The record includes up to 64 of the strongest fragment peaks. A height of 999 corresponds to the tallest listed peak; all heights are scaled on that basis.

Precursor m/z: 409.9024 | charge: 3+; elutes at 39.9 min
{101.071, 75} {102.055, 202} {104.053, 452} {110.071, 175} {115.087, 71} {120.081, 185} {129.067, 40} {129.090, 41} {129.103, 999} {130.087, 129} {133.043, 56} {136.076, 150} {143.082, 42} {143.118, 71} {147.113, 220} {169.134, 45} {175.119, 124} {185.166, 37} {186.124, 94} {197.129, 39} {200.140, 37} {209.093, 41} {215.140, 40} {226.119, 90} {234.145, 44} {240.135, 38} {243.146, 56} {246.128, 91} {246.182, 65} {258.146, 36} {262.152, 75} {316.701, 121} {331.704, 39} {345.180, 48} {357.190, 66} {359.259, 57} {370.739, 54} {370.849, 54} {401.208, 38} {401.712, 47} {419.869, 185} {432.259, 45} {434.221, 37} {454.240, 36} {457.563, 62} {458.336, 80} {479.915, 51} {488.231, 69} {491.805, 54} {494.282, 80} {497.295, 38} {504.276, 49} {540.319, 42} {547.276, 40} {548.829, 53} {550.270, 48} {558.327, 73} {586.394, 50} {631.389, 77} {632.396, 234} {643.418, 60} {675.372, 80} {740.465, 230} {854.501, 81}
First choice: MNKNPGQVLVK
Confidence in the match: near certain, 99%
Alternative assignments: none
Modified residues: none
Chemical formula: C53H94N16O15S
Precursor error: +3.9 ppm
Matched intensity: 45%
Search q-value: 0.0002
Residues the ladder does not order: V8-L9
Fragment assignments: 147.113 y1, 246.182 y2, 458.336 y4, 586.394 y5, 643.418 y6, 740.465 y7, 370.739 y7^2, 854.501 y8, 491.805 y9^2, 548.829 y10^2, 488.231 b4, 129.103 y1-18, 130.087 y1-17, 540.319 y10-17^2, 357.190 int NKN, 454.240 int NKNP, 101.071 imm Q, 104.053 imm M

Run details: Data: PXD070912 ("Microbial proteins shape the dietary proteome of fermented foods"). Conditions of this sample: material: tempeh; extract: SDS lysate, S-Trap tryptic peptides. The protease here was trypsin. Spectra were acquired by HCD fragmentation; the instrument was Orbitrap Exploris 480.